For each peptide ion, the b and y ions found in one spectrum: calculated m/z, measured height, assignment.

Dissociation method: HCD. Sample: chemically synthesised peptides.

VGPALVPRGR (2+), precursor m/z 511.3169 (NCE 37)
461.783 -- 10000 [y9^2]
433.272 -- 7700 [y8^2]
485.294 -- 2900 [y4]
584.363 -- 1801 [y5]
175.119 -- 1500 [y1]
697.447 -- 1500 [y6]
768.484 -- 1200 [y7]
865.537 -- 1100 [y8]
325.187 -- 900 [b4]
438.271 -- 900 [b5]
254.150 -- 700 [b3]
922.558 -- 600 [y9]
232.140 -- 500 [y2]
349.227 -- 400 [y6^2]
157.097 -- 200 [b2]
292.685 -- 200 [y5^2]
384.746 -- 200 [y7^2]

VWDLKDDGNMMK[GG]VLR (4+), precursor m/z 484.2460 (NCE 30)
629.409 -- 10000 [y4]
387.271 -- 7202 [y3]
760.450 -- 4500 [y5]
288.203 -- 3601 [y2]
175.119 -- 3301 [y1]
286.155 -- 2600 [b2]
401.182 -- 1600 [b3]
710.855 -- 1600 [y11^2]
380.729 -- 1500 [y5^2]
612.303 -- 1500 [y14^3]
550.276 -- 1400 [y13^3]
767.397 -- 1400 [y12^2]
824.911 -- 1400 [y13^2]
446.249 -- 1300 [y6^2]
1043.479 -- 1300 [b9]
315.208 -- 1100 [y4^2]
891.490 -- 900 [y6]
511.934 -- 600 [y12^3]
774.353 -- 600 [b12^2]
522.243 -- 500 [b9^2]
646.808 -- 500 [y10^2]
503.270 -- 400 [y7^2]
1174.520 -- 400 [b10]
474.239 -- 300 [y11^3]
531.781 -- 300 [y8^2]
929.436 -- 300 [b8]

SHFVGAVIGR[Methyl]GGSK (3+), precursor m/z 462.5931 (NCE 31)
225.098 -- 10000 [b2]
688.410 -- 5400 [y7]
915.537 -- 5200 [y10]
581.341 -- 4900 [y12^2]
575.326 -- 4500 [y6]
458.272 -- 3701 [y10^2]
372.167 -- 3501 [b3]
507.806 -- 3501 [y11^2]
599.294 -- 2600 [b6]
787.478 -- 2500 [y8]
344.709 -- 1100 [y7^2]
394.243 -- 1100 [y8^2]
698.362 -- 1000 [b7]
429.761 -- 700 [y9^2]
471.235 -- 700 [b4]
528.257 -- 700 [b5]
147.113 -- 600 [y1]
858.516 -- 600 [y9]
234.145 -- 300 [y2]
348.188 -- 300 [y4]
518.305 -- 300 [y5]
576.817 -- 300 [b12^2]
1014.605 -- 300 [y11]
288.167 -- 100 [y6^2]
620.333 -- 100 [b13^2]

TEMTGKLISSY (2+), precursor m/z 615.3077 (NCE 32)
231.098 -- 10000 [b2]
182.081 -- 4700 [y1]
269.113 -- 3000 [y2]
868.477 -- 2500 [y8]
999.518 -- 2500 [y9]
767.430 -- 2000 [y7]
761.386 -- 1500 [b7]
874.470 -- 900 [b8]
356.145 -- 800 [y3]
362.138 -- 700 [b3]
463.186 -- 500 [b4]
648.302 -- 400 [b6]
710.408 -- 400 [y6]
961.502 -- 300 [b9]
520.207 -- 200 [b5]
582.313 -- 200 [y5]
1048.534 -- 100 [b10]

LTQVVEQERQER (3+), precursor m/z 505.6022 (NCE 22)
650.834 -- 10000 [y10^2]
586.805 -- 4299 [y9^2]
701.358 -- 3000 [y11^2]
537.270 -- 2600 [y8^2]
215.139 -- 1801 [b2]
487.736 -- 900 [y7^2]
343.198 -- 400 [b3]
442.266 -- 300 [b4]
423.215 -- 200 [y6^2]

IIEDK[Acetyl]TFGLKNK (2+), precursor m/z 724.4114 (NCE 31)
1221.647 -- 10000 [y10]
611.327 -- 5801 [y10^2]
1092.605 -- 5200 [y9]
667.869 -- 4800 [y11^2]
227.175 -- 4600 [b2]
807.472 -- 3301 [y7]
559.356 -- 2800 [y5]
706.425 -- 2700 [y6]
977.578 -- 2700 [y8]
147.113 -- 2600 [y1]
261.156 -- 2300 [y2]
389.251 -- 2300 [y3]
546.806 -- 800 [y9^2]
1334.731 -- 800 [y11]
356.218 -- 500 [b3]

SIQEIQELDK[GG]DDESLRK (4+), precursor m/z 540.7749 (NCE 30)
610.299 -- 10000 [y9^2]
731.363 -- 8599 [y11^2]
666.841 -- 6802 [y10^2]
795.392 -- 4700 [y12^2]
201.123 -- 4199 [b2]
552.786 -- 4199 [y8^2]
851.934 -- 3601 [y13^2]
632.373 -- 2000 [y5]
862.427 -- 2000 [y7]
458.225 -- 1899 [b4]
503.330 -- 1899 [y4]
747.400 -- 1801 [y6]
329.182 -- 1100 [b3]
916.455 -- 1000 [y14^2]
374.203 -- 900 [y6^2]
568.292 -- 900 [y13^3]
431.717 -- 800 [y7^2]
530.597 -- 800 [y12^3]
571.309 -- 700 [b5]
147.113 -- 600 [y1]
252.169 -- 600 [y4^2]
303.214 -- 600 [y2]
444.897 -- 600 [y10^3]
316.690 -- 500 [y5^2]
653.992 -- 500 [y15^3]
1104.564 -- 500 [y8]
1219.591 -- 500 [y9]
416.298 -- 400 [y3]
828.410 -- 300 [b7]
407.202 -- 200 [y9^3]

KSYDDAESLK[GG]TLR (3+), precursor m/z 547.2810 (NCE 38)
631.389 -- 10000 [y4]
389.251 -- 7900 [y3]
831.505 -- 5898 [y6]
609.251 -- 3501 [b5]
175.119 -- 3401 [y1]
744.473 -- 3101 [y5]
680.289 -- 2900 [b6]
288.203 -- 2000 [y2]
809.331 -- 1801 [b7]
960.547 -- 1700 [y7]
494.225 -- 1600 [b4]
896.363 -- 1200 [b8]
1261.638 -- 900 [y10]
372.740 -- 700 [y5^2]
1009.447 -- 500 [b9]
1031.584 -- 500 [y8]
216.134 -- 400 [b2]
316.198 -- 400 [y4^2]
379.198 -- 400 [b3]
1146.611 -- 400 [y9]

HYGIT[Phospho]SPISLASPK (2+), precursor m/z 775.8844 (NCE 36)
301.130 -- 10000 [b2]
244.166 -- 7900 [y2]
331.198 -- 3701 [y3]
147.113 -- 2800 [y1]
812.488 -- 2500 [y8]
899.520 -- 1899 [y9]
602.351 -- 1801 [y6]
471.235 -- 1600 [b4]
358.151 -- 1500 [b3]
402.235 -- 1000 [y4]
715.435 -- 700 [y7]
515.319 -- 600 [y5]

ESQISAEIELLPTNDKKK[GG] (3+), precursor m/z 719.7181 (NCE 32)
944.516 -- 10000 [y7]
1057.600 -- 2100 [y8]
850.465 -- 1801 [y14^2]
472.762 -- 1700 [y7^2]
345.140 -- 1000 [b3]
1170.684 -- 1000 [y9]
1299.727 -- 900 [y10]
517.346 -- 800 [y3]
389.251 -- 600 [y2]
706.909 -- 600 [y11^2]
806.949 -- 600 [y13^2]
907.007 -- 600 [y15^2]
746.416 -- 500 [y5]
771.430 -- 500 [y12^2]
847.463 -- 500 [y6]
529.304 -- 400 [y8^2]
650.367 -- 400 [y10^2]
585.846 -- 300 [y9^2]
632.373 -- 300 [y4]
987.463 -- 300 [b9]
131.081 -- 200 [y1^2]
217.082 -- 200 [b2]
458.225 -- 200 [b4]
745.336 -- 200 [b7]
858.420 -- 200 [b8]
1412.811 -- 200 [y11]
424.235 -- 100 [y6^2]

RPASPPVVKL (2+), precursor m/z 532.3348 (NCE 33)
804.473 -- 10000 [b8]
705.404 -- 8101 [b7]
260.197 -- 4700 [y2]
303.672 -- 1801 [b6^2]
255.145 -- 1400 [b5^2]
359.265 -- 700 [y3]
412.230 -- 700 [b4]
132.102 -- 200 [y1]
353.206 -- 200 [b7^2]
402.740 -- 200 [b8^2]
652.439 -- 200 [y6]
509.283 -- 100 [b5]
907.561 -- 100 [y9]